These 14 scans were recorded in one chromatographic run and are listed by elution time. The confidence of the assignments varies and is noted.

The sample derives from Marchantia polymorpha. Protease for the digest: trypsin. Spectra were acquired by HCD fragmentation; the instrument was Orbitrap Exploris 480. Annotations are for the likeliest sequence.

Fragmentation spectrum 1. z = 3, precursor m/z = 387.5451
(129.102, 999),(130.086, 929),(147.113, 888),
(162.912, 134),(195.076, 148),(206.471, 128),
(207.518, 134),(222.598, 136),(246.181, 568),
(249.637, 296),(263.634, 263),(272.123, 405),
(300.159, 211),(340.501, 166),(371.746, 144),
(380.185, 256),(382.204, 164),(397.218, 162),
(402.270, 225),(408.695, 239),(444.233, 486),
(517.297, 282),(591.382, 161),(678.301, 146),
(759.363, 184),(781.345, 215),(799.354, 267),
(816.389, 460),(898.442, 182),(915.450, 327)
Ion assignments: y1 +K = 147.113, y2 +V = 246.181, y4 +GV = 402.270, y5 +N[+0.9840] = 517.297, b6 = 759.363, b6^2 = 380.185, b7 +G = 816.389, b7^2 = 408.695, b8 +V = 915.450, y1-18 = 129.102, y1-17 = 130.086, b3-17 = 397.218, b4-17^2 = 263.634, b7-17 = 799.354, int N[+0.9840]GV = 272.123
Top hit: KREETN[+0.9840]GVVK
Assignment confidence: 0.98

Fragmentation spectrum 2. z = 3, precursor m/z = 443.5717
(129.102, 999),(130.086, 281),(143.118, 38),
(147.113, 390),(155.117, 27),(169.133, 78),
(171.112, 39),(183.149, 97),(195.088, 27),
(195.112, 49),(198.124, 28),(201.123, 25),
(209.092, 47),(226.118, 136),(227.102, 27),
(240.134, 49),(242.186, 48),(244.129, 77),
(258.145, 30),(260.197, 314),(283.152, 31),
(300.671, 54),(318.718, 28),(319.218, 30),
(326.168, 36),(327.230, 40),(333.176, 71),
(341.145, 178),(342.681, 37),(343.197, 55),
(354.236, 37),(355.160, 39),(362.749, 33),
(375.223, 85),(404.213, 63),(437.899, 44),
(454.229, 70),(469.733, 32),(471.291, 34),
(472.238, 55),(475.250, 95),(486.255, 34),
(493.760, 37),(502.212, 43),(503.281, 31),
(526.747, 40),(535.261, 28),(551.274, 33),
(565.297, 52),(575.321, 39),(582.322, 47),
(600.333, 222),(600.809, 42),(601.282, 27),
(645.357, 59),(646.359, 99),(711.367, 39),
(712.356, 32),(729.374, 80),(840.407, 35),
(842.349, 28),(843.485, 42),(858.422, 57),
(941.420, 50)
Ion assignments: y1 +K = 147.113, y2 +L = 260.197, y3 +N[+0.9840] = 375.223, y4 +Q = 503.281, y7 +EEP = 858.422, y8^2 +K = 493.760, y9^2 +D = 551.274, y10^2 +V = 600.809, b3 +KVD = 343.197, b4 +K = 471.291, b5 +E = 600.333, b5^2 = 300.671, b6 +E = 729.374, b9^2 +PQN[+0.9840] = 535.261, y1-18 = 129.102, y1-17 = 130.086, y2-18 = 242.186, y4-17 = 486.255, y7-18 = 840.407, b3-17 = 326.168, b5-18 = 582.322, b6-18 = 711.367, b6-17 = 712.356, b9-17^2 = 526.747, p-17^3 = 437.899, int PQN[+0.9840] = 341.145, int EPQ = 355.160, int PQN[+0.9840]L = 454.229, int VDKE = 472.238, int DKEE = 502.212
Top hit: KVDKEEPQN[+0.9840]LK
Assignment confidence: 0.99

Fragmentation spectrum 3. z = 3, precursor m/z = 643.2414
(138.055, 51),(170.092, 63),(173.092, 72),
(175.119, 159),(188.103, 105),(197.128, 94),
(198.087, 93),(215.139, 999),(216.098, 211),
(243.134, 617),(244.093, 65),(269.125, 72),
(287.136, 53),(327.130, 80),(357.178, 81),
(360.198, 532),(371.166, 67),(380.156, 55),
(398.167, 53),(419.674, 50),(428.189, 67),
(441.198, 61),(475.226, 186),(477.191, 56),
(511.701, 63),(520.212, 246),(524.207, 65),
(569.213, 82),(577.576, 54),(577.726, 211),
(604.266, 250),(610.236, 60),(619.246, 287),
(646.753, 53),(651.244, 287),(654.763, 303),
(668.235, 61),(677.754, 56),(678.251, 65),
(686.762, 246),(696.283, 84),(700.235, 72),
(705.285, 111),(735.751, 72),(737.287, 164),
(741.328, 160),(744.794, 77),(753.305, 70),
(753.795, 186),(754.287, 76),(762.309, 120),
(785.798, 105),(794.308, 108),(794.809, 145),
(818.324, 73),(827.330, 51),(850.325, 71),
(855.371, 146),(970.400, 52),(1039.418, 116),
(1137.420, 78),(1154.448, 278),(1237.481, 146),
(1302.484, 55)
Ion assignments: y1 +R = 175.119, y3 +GQ = 360.198, y4 +D = 475.226, y5 +E = 604.266, y6 +H = 741.328, y6^2 = 371.166, y7 +N = 855.371, y7^2 = 428.189, y8 +D = 970.400, y11^2 +M[+15.9949]DS[+79.9663] = 700.235, y12^2 +A = 735.751, b2 +LE = 243.134, b3 +N = 357.178, y7-17^2 = 419.674, y8-17^2 = 477.191, y9-98 = 1039.418, y9-98^2 = 520.212, y10-98 = 1154.448, y10-98^2 = 577.726, y11-98^2 = 651.244, y11-64^2 = 668.235, y12-98^2 = 686.762, y13-98^2 = 737.287, y14-98^2 = 794.308, b4-17 = 441.198, a2 = 215.139, int TA = 173.092, int NT-28 = 188.103, int NT-18 = 198.087, int NT = 216.098, int EN = 244.093, int NTA-18 = 269.125, int NTA = 287.136, y14-98^2 M+1 = 794.809
Top hit: LENTAM[+15.9949]DS[+79.9663]DNHEDGQR
Assignment confidence: 0.99

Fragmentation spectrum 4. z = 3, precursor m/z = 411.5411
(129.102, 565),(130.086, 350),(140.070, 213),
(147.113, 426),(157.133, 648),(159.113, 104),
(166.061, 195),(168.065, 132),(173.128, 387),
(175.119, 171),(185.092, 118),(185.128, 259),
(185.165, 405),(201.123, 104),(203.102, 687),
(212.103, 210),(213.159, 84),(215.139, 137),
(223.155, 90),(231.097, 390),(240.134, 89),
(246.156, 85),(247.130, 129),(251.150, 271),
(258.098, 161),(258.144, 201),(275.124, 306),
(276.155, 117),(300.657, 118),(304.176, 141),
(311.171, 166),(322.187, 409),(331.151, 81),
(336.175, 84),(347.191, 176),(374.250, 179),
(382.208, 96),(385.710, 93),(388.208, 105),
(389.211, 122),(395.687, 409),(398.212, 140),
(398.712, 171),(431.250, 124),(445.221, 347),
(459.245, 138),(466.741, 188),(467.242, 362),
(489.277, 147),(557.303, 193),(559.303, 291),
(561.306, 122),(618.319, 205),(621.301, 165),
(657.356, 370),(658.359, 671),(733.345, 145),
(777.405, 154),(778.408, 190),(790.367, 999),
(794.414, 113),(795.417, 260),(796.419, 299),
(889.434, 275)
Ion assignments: y1 +R = 175.119, y2 +A = 246.156, y3 +K = 374.250, y4 +D = 489.277, y5 +E = 618.319, y6 +D = 733.345, y7 +G = 790.367, y7^2 = 395.687, y8 +V = 889.434, y8^2 = 445.221, b2 +TE = 231.097, y5-18^2 = 300.657, a2 = 203.102
Top hit: TEIVGDEDKAR
Assignment confidence: 0.99

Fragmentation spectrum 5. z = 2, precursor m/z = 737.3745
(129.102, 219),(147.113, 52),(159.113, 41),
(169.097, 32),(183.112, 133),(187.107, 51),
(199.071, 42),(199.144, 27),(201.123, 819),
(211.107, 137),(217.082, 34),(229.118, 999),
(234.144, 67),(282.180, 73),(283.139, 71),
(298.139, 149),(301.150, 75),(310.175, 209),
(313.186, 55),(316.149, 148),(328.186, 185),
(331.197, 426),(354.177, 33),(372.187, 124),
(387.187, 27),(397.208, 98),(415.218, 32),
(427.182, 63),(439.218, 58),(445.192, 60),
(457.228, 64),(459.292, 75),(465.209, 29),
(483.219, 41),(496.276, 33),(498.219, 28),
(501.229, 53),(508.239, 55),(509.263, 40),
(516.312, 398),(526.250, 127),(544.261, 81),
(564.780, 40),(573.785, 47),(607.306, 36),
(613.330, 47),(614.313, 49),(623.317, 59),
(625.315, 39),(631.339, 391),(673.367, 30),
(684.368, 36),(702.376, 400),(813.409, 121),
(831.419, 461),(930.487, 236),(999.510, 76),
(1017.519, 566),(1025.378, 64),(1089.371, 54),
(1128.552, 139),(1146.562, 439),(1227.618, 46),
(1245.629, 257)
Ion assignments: y1 +K = 147.113, y2 +S = 234.144, y3 +P = 331.197, y4 +K = 459.292, y5 +G = 516.312, y6 +N[+0.9840] = 631.339, y7 +A = 702.376, y8 +E = 831.419, y9 +V = 930.487, y10 +S = 1017.519, y10^2 = 509.263, y11 +E = 1146.562, y11^2 = 573.785, y12 +V = 1245.629, y12^2 = 623.317, b2 +EV = 229.118, b3 +V = 328.186, b4 +E = 457.228, b5 +S = 544.261, y1-18 = 129.102, y3-18 = 313.186, y6-18 = 613.330, y6-17 = 614.313, y7-18 = 684.368, y8-18 = 813.409, y10-18 = 999.510, y11-18 = 1128.552, y11-18^2 = 564.780, y12-18 = 1227.618, b2-18 = 211.107, b3-18 = 310.175, b4-18 = 439.218, b5-18 = 526.250, b6-18 = 625.315, a2 = 201.123, int SV-28 = 159.113, int SV-18 = 169.097, int SV = 187.107, int ES-18 = 199.071, int VV = 199.144, int ES = 217.082, int VES-18 = 298.139, int N[+0.9840]GK = 301.150, int VES = 316.149, int AN[+0.9840]GK = 372.187, int SVEA = 387.187, int VVES = 415.218, int ESVE = 445.192
Top hit: EVVESVEAN[+0.9840]GKPSK
Assignment confidence: 0.99

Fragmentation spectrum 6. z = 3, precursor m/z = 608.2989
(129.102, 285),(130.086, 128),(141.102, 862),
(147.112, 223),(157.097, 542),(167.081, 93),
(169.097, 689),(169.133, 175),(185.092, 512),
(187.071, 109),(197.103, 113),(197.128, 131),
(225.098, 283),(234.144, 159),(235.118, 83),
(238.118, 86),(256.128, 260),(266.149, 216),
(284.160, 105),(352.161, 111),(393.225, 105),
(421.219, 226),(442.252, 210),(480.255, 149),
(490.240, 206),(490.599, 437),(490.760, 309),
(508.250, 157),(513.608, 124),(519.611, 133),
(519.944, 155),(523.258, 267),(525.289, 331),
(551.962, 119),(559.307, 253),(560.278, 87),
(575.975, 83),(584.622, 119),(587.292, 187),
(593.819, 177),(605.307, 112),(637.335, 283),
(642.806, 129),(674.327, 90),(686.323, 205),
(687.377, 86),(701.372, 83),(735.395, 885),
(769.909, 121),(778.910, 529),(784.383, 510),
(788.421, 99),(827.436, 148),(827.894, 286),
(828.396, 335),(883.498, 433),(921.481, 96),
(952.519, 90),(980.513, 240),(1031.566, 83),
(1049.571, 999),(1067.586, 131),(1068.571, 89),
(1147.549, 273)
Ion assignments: y1 +K = 147.112, y2 +S = 234.144, y5 +PEV = 559.307, y8 +PAR = 883.498, y8^2 = 442.252, y10 +PS[+79.9663] = 1147.549, y11^2 +H = 642.806, y12^2 +S = 686.323, y14^2 +PV = 784.383, y14^3 = 523.258, y15^2 +S = 827.894, y16^3 +P = 584.622, b2 +AP = 169.097, b3 +S = 256.128, y1-18 = 129.102, y1-17 = 130.086, y9-98 = 952.519, y10-98 = 1049.571, y10-98^2 = 525.289, y11-98^2 = 593.819, y12-98^2 = 637.335, y14-98^2 = 735.395, y15-98^2 = 778.910, y16-98^2 = 827.436, b3-18 = 238.118, a2 = 141.102, int PS-28 = 157.097, int PS-18 = 167.081, int PV-28 = 169.133, int PS = 185.092, int SH-28 = 197.103, int PV = 197.128, int SH = 225.098, int HP = 235.118, int SPV-18 = 266.149, int SPV = 284.160, int PVSH = 421.219, int PSPVSH = 605.307, y15^2 M+1 = 828.396
Top hit: APSPVSHPS[+79.9663]PARPEVSK
Assignment confidence: 0.99

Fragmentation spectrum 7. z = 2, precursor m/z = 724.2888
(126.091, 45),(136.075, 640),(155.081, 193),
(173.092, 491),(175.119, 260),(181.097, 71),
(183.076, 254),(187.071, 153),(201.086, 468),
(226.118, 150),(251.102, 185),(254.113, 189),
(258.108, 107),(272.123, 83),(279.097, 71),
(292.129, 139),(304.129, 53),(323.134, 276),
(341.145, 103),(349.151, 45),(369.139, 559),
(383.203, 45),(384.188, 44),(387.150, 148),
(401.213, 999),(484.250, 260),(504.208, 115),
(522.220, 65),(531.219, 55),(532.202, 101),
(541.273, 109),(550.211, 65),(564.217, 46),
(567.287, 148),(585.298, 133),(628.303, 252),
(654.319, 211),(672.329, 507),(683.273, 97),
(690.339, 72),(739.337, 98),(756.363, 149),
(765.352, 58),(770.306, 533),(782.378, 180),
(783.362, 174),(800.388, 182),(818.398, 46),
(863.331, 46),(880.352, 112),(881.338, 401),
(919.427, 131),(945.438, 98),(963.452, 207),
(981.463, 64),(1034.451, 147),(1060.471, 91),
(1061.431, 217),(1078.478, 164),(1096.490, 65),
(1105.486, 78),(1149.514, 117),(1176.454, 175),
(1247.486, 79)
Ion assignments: y1 +R = 175.119, y3 +PE = 401.213, y5 +TT[+79.9663] = 683.273, y6 +S = 770.306, y8 +YQ = 1061.431, y8^2 = 531.219, y9 +D = 1176.454, y10 +A = 1247.486, b2 +EA = 201.086, b3 +A = 272.123, b4 +D = 387.150, b5 +Y = 550.211, y3-18 = 383.203, y3-17 = 384.188, y4-98 = 484.250, y4-18 = 564.217, y5-98 = 585.298, y6-98 = 672.329, y7-98 = 800.388, y7-18 = 880.352, y7-17 = 881.338, y8-98 = 963.452, y9-98 = 1078.478, y10-98 = 1149.514, b2-18 = 183.076, b3-18 = 254.113, b4-18 = 369.139, b5-18 = 532.202, a2 = 173.092, a5 = 522.220, int AD = 187.071, int DY-28 = 251.102, int AAD = 258.108, int DY = 279.097, int YQ = 292.129, Y immonium = 136.075
Top hit: EAADYQSTT[+79.9663]PER
Assignment confidence: 0.98

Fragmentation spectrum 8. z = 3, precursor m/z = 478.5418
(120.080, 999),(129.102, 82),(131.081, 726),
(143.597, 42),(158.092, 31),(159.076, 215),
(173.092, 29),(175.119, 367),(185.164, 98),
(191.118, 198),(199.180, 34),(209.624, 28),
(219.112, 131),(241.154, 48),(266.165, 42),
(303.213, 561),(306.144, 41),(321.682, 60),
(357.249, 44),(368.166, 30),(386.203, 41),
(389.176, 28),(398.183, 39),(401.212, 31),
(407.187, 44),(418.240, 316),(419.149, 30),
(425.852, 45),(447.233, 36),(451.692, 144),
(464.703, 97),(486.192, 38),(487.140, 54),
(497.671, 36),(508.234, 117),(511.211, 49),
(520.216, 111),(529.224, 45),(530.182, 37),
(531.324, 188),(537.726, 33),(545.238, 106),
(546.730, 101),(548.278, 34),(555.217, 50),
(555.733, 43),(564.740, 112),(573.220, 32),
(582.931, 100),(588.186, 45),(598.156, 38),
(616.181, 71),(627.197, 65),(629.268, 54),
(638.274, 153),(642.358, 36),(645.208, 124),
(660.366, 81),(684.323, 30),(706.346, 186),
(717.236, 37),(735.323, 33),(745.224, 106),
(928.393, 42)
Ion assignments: y1 +R = 175.119, y2 +K = 303.213, y3 +D = 418.240, y3^2 = 209.624, y4 +L = 531.324, y4^2 = 266.165, y5 +E = 660.366, y6^2 +E[+23.9581] = 407.187, y7 +D = 928.393, y7^2 = 464.703, y8^2 +E = 529.224, y9^2 +A = 564.740, y10^2 +F = 638.274, y10^3 = 425.852, b2 +SA = 159.076, b3 +F = 306.144, y1-17 = 158.092, y2-17^2 = 143.597, y3-17 = 401.212, y5-18 = 642.358, y5-18^2 = 321.682, y6-18^2 = 398.183, y8-18^2 = 520.216, y9-18^2 = 555.733, y10-18^2 = 629.268, a2 = 131.081, int AF-28 = 191.118, int AF = 219.112, F immonium = 120.080
Top hit: SAFAEDEELDKR + an aluminium ion in place of three protons (+23.958 Da) (site open)
Assignment confidence: 0.90

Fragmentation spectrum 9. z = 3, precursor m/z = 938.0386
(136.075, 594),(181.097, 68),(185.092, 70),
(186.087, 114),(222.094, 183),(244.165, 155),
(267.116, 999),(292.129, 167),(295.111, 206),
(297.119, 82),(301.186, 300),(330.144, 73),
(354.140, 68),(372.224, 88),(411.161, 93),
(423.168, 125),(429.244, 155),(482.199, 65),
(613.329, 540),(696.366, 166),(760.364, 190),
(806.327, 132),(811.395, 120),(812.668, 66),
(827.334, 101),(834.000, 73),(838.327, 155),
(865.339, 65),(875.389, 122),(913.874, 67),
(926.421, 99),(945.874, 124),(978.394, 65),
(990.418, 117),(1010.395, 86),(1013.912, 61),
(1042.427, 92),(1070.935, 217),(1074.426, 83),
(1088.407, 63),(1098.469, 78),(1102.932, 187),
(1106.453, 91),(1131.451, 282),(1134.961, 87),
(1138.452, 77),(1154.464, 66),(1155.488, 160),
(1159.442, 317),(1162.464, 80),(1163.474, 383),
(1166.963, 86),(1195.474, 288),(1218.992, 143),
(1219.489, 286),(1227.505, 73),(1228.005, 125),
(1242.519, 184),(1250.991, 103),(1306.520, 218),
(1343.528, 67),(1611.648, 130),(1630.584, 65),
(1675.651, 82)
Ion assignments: y2 +PK = 244.165, y3 +G = 301.186, y4 +A = 372.224, y5 +G = 429.244, y7 +PS = 613.329, y8 +M[+15.9949] = 760.364, y9 +D = 875.389, y10 +D = 990.418, y12 +GD = 1162.464, y13 +G = 1219.489, y14 +S = 1306.520, y17^2 +PSY = 827.334, y21^2 = 1010.395, y23^2 +GA = 1074.426, y24^2 +G = 1102.932, y25^2 +A = 1138.452, y26^2 +G = 1166.963, y27^2 +G = 1195.474, b2 +MY = 295.111, b3 +Q = 423.168, b12 = 1088.407, b13 +A = 1159.442, b15 +PS = 1343.528, y8-64 = 696.366, y9-64 = 811.395, y10-64 = 926.421, y12-64 = 1098.469, y13-64 = 1155.488, y14-64 = 1242.519, y21-64^2 = 978.394, y23-64^2 = 1042.427, y24-64^2 = 1070.935, y25-64^2 = 1106.453, y26-64^2 = 1134.961, y27-64^2 = 1163.474, y28-17^2 = 1250.991, a2 = 267.116, a13 = 1131.451, int PS = 185.092, int QG = 186.087, int YQ = 292.129, Y immonium = 136.075
Top hit: MYQGGAGGAEGSAPSYSGGDDDM[+15.9949]PSGAGPK and a sodium ion in place of a proton (+21.982 Da), position not fixed by the fragments
Assignment confidence: 0.90

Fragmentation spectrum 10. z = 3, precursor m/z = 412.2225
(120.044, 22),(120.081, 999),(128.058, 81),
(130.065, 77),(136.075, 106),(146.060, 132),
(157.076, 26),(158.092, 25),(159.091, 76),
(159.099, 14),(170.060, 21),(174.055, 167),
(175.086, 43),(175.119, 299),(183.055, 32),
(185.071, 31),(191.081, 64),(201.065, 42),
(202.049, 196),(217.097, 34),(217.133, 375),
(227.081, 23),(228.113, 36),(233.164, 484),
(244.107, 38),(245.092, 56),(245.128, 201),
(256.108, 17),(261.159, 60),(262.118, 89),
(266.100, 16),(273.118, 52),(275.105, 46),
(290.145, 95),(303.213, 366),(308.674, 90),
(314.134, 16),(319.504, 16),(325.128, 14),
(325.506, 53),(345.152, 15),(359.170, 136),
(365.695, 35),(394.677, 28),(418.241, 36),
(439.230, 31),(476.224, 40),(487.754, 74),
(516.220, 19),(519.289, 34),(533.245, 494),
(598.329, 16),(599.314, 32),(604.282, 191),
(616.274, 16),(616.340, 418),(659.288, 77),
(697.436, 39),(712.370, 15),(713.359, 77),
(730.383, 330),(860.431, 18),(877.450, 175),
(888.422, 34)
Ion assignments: y1 +R = 175.119, y2 +K = 303.213, y3 +D = 418.241, y4 +T = 519.289, y5 +P = 616.340, y5^2 = 308.674, y6 +N = 730.383, y6^2 = 365.695, y7 +F = 877.450, y7^2 = 439.230, y8^2 +P = 487.754, y8^3 = 325.506, b2 +FL = 261.159, y1-17 = 158.092, y5-18 = 598.329, y5-17 = 599.314, y6-18 = 712.370, y6-17 = 713.359, y7-17 = 860.431, a2 = 233.164, int PF-28 = 217.133, int PF = 245.128, int FN = 262.118, int PTD = 314.134, int PFN = 359.170, F immonium = 120.081
Top hit: FLPFNPTDKR
Assignment confidence: 0.99

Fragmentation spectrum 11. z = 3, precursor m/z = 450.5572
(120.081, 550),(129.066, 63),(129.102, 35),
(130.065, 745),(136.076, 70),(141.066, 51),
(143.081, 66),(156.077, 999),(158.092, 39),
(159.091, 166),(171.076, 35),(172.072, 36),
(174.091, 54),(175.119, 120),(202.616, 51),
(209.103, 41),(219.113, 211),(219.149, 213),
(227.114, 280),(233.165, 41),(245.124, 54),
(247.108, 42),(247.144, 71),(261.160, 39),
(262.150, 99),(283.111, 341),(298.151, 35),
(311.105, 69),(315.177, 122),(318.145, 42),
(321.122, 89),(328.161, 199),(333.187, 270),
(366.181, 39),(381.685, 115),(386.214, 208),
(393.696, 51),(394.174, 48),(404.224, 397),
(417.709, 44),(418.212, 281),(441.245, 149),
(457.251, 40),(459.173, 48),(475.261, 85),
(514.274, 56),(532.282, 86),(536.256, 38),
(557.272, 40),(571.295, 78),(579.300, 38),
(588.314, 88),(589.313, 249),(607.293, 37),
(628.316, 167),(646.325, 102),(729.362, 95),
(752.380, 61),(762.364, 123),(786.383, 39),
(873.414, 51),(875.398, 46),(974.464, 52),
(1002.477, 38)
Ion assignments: none made
Top hit: unknown

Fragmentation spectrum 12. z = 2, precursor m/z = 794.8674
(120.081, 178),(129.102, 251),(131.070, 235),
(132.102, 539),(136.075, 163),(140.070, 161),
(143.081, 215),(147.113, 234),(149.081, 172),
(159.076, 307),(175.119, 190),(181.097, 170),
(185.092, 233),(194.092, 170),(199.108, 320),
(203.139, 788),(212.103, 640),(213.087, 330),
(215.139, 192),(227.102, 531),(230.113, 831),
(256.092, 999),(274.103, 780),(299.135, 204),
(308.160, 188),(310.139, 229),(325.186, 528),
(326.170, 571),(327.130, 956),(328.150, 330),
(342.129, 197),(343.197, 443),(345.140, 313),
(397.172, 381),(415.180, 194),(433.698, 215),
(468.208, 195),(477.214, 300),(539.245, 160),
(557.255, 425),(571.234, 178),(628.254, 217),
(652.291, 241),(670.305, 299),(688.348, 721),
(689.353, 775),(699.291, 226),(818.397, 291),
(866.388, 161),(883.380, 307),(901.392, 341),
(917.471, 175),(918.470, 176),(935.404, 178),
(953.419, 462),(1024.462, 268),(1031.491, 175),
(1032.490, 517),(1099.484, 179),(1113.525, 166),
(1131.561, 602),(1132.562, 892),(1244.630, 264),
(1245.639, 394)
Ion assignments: y1 +L = 132.102, y2 +A = 203.139, y7 = 688.348, b3 +DGT = 274.103, b4 +A = 345.140, b6 +PE = 571.234, b7 +V = 670.305, b10 +SGS = 901.392, b12 +PT = 1099.484, y4-18 = 343.197, b3-18 = 256.092, b4-18 = 327.130, b7-18 = 652.291, b10-18 = 883.380, int GTA-18 = 212.103, int GTA = 230.113, int PEV-18 = 308.160, int PTE-18 = 310.139, int PEV = 326.170, int PTE = 328.150, int SPTE = 415.180, int PEVSGS = 557.255
Top hit: DGTAPEVSGSPTESAAL
Assignment confidence: 0.99

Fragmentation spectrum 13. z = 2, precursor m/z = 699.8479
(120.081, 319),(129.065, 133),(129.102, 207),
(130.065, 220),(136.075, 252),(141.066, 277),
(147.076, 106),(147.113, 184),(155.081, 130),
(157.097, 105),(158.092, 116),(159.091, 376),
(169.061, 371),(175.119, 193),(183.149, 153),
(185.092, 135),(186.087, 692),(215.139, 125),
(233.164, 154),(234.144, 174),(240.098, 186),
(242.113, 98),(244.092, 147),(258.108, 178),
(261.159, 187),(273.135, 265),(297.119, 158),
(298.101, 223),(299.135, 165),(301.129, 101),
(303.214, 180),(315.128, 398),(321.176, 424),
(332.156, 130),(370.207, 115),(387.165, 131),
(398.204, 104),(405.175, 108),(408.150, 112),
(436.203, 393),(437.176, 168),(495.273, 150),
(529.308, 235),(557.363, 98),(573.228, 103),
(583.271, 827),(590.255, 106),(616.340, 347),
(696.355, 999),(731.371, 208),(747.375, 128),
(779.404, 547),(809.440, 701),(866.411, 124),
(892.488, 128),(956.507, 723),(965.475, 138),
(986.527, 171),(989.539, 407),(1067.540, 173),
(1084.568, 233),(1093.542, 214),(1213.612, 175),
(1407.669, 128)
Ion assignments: y1 +K = 147.113, y2 +S = 234.144, y3 +S = 321.176, y4 +D = 436.203, y5 +F = 583.271, y6 +I = 696.355, y7 +I = 809.440, y8 +F = 956.507, y9 +Q = 1084.568, y10 +E = 1213.612, b2 +AN = 186.087, b3 +E = 315.128, b5 +QF = 590.255, y1-18 = 129.102, y9-17 = 1067.540, b2-17 = 169.061, b3-18 = 297.119, b3-17 = 298.101, b5-17 = 573.228, a2 = 158.092, int FI-28 = 233.164, int EQ-18 = 240.098, int NE = 244.092, int EQ = 258.108, int FI = 261.159, int EQF-18 = 387.165, int EQF = 405.175, F immonium = 120.081
Top hit: ANEQFIIFDSSK
Assignment confidence: 0.99

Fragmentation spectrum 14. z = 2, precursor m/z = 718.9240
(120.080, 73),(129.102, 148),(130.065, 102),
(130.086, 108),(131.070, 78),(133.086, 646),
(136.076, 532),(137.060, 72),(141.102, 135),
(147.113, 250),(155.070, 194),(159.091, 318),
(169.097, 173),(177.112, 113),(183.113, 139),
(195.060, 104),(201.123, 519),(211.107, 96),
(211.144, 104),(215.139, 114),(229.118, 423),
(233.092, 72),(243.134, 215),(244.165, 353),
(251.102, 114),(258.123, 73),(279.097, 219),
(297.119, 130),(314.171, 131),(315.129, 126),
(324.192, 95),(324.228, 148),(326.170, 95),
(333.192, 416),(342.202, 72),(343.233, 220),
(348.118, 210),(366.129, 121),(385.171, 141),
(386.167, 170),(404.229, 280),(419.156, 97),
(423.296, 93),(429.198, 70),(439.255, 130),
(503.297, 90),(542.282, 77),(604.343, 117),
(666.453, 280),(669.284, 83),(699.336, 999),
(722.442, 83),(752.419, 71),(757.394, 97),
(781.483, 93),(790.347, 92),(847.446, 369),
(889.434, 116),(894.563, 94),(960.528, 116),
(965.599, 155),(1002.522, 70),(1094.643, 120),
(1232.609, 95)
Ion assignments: y1 +K = 147.113, y2 +P = 244.165, y3 +V = 343.233, y6 +PLI = 666.453, y7 +D = 781.483, y8 +L = 894.563, y9 +A = 965.599, y10 +E = 1094.643, b2 +EV = 229.118, b3 +I = 342.202, b5 +EA = 542.282, y1-18 = 129.102, y1-17 = 130.086, b2-18 = 211.107, b3-18 = 324.192, a2 = 201.123, int IEA = 314.171, int PLI = 324.228, int LDP = 326.170, int PLIV = 423.296, int EALD = 429.198, int LDPL = 439.255
Top hit: EVIEALDPLIVPK selected as M+1
Assignment confidence: 0.99